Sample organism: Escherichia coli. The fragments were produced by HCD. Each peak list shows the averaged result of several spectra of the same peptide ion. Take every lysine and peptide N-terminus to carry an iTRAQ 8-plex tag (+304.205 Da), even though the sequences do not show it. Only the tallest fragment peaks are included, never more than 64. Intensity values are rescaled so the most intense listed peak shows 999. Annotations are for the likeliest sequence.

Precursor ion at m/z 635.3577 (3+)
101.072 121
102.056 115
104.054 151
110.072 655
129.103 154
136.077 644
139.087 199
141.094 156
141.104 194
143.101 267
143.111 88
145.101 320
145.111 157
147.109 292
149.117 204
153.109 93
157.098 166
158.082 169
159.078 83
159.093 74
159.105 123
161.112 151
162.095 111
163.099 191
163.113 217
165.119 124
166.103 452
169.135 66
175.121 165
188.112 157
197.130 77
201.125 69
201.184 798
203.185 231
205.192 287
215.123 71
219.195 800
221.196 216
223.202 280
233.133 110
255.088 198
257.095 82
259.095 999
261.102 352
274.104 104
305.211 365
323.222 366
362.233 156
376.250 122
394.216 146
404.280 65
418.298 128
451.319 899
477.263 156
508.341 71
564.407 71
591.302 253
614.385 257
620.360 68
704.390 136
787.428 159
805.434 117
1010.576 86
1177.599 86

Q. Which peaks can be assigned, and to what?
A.
136.077 immonium Y
305.211 cleaved tag
362.233 b1
451.319 y1
477.263 b2
591.302 b3
614.385 y2
704.390 b4
787.428 b5-H2O
805.434 b5
1177.599 b9

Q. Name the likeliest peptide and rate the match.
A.
1) GN(+0.98)NLTVSADLYK, probability 95%
2) GNN(+0.98)LTVSADLYK, probability 5%
Positional isomers that this scan does not fully resolve.

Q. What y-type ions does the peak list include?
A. y1 and y2.

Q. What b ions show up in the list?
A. b1, b2, b3, b4, b5 and b9.

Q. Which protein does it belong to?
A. Protein YdgH (ydgH, P76177), residues 303 to 314.

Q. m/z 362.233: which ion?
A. m/z 362.233: b1, the first residue (G), charge 1+.